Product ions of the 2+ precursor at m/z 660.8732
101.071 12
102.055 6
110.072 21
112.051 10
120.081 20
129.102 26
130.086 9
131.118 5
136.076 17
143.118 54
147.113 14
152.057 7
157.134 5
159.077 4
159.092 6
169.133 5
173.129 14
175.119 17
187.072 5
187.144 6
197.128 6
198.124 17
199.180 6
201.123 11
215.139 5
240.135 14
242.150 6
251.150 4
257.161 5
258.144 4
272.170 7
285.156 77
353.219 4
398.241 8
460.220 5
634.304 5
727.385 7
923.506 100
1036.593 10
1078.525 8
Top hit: (cam)-LNIPVNQVNPR - 0.65; or another sequence or form - 0.35
Explained peaks:
101.071: immonium Q
143.118: a1
169.133: internal-PV-CO
175.119: y1
197.128: internal-PV
257.161: a2
272.170: y2
285.156: b2
398.241: b3
727.385: y6
923.506: y8
1036.593: y9

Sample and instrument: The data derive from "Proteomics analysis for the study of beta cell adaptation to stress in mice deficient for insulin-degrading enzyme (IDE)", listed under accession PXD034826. organism=Mus musculus. Conditions of this sample: strain: NOD; material: pancreatic islets. Digestion: trypsin. Instrument: timsTOF. Where isotope peaks gave a fragment's charge, it was converted to its singly charged m/z.